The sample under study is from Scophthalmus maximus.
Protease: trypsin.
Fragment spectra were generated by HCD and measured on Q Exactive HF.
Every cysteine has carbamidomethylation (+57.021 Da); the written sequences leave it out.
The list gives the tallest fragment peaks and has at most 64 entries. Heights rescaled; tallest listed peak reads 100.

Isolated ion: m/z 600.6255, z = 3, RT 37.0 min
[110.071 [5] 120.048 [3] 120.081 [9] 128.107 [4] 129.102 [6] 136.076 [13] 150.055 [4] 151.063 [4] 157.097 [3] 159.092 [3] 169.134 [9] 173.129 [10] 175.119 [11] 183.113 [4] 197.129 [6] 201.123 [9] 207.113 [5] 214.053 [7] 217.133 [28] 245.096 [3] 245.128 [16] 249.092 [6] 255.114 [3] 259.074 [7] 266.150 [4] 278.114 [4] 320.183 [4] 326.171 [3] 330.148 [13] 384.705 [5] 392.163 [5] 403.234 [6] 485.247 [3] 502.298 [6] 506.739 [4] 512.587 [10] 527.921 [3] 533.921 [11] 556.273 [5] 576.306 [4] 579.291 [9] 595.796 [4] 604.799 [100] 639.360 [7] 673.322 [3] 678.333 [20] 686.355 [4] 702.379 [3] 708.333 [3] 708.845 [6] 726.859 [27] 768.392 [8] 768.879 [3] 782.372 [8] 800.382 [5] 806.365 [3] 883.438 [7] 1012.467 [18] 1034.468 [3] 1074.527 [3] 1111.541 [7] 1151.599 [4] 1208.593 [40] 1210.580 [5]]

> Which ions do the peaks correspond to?
175.12 -> y1 +R | 403.23 -> y3 +LD | 502.30 -> y4 +V | 639.36 -> y5 +H | 320.18 -> y5^2 | 768.39 -> y6 +E | 384.71 -> y6^2 | 883.44 -> y7 +D | 1012.47 -> y8 +E | 506.74 -> y8^2 | 1111.54 -> y9 +V | 556.27 -> y9^2 | 1208.59 -> y10 +P | 604.80 -> y10^2 | 678.33 -> y11^2 +F | 726.86 -> y12^2 +P | 800.38 -> y13^2 +M(+15.99) | 533.92 -> y13^3 | 201.12 -> b2 +VT | 595.80 -> y10-H2O^2 | 183.11 -> b2-H2O | 330.15 -> b3-H2O | 173.13 -> a2 | 579.29 -> precursor-CH4SO^3 | 169.13 -> internal-PV-CO | 197.13 -> internal-PV | 217.13 -> internal-PF-CO | 245.10 -> internal-M(+15.99)P | 245.13 -> internal-PF | 249.09 -> internal-TM(+15.99) | 326.17 -> internal-PVE | 392.16 -> internal-M(+15.99)PF | 110.07 -> Imm-H | 120.08 -> Imm-F

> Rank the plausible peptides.
VTM(+15.99)PFPVEDEHVLDR [almost certain]